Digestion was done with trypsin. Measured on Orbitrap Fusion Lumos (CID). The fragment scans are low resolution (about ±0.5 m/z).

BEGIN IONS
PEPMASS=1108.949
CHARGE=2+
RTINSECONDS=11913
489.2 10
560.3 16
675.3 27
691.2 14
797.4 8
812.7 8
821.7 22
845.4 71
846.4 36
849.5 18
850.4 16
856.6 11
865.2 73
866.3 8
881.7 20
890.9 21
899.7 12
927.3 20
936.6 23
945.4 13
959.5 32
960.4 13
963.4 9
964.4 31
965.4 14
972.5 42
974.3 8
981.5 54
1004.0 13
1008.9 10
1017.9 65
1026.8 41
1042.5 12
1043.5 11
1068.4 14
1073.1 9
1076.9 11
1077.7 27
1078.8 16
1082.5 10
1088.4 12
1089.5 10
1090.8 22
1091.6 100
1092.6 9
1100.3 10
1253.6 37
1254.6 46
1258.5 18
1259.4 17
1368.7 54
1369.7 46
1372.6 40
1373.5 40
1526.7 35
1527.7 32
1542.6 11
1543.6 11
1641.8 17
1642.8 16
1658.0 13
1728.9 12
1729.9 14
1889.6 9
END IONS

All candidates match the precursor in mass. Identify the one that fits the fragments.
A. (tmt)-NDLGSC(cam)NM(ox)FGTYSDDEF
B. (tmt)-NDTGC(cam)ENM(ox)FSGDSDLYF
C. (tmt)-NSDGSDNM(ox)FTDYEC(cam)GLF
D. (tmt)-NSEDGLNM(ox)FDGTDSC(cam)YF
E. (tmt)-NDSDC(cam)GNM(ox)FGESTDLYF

The answer is D. Matched b and y ions stand at 0 for A, 2 for B, 2 for C, 17 for D and 2 for E.

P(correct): 99%
Marked peaks:
b6	845.4
b10	1368.7
b10 13C	1369.7
y11 13C	1373.5
y11	1372.6
b9	1253.6
b6 13C	846.4
b12	1526.7
b7	959.5
b12 13C	1527.7
y8	964.4
b4	675.3
y7	849.5
y10	1258.5
y10 13C	1259.4
b13	1641.8
b13 13C	1642.8
b3	560.3
y5	691.2
y8 13C	965.4
b14 13C	1729.9
b7 13C	960.4
b14	1728.9
b8-H2O	1088.4
y13 13C	1543.6
y13	1542.6
y3	489.2